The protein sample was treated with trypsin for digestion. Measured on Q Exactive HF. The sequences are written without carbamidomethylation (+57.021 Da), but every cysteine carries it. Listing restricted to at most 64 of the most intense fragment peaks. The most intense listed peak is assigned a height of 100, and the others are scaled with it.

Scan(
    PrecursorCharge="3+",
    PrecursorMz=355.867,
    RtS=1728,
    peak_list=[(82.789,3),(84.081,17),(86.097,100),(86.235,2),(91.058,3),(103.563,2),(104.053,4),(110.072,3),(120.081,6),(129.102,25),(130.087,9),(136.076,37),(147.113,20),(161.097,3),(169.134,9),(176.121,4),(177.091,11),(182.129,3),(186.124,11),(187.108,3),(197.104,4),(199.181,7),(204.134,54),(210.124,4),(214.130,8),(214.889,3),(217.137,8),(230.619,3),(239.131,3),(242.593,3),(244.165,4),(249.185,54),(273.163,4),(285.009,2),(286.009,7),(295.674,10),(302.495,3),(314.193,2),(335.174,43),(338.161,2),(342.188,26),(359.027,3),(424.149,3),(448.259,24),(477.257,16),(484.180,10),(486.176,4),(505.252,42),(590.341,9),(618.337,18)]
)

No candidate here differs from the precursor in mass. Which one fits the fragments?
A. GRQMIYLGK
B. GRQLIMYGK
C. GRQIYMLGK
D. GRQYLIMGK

Answer: D
Series b and y, matched ions: 4 for A, 4 for B, 6 for C and 8 for D.

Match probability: 99%
Explained peaks: {"imm. K-NH3": 84.081, "imm. L/I": 86.097, "imm. M": 104.053, "y1-H2O": 129.102, "y1-NH3": 130.087, "imm. Y": 136.076, "y1": 147.113, "y2-H2O": 186.124, "y2-NH3": 187.108, "b2-NH3": 197.104, "y2": 204.134, "b2": 214.130, "a3": 314.193, "y3": 335.174, "b3": 342.188, "y4": 448.259, "a4": 477.257, "b4": 505.252, "a5": 590.341, "b5": 618.337}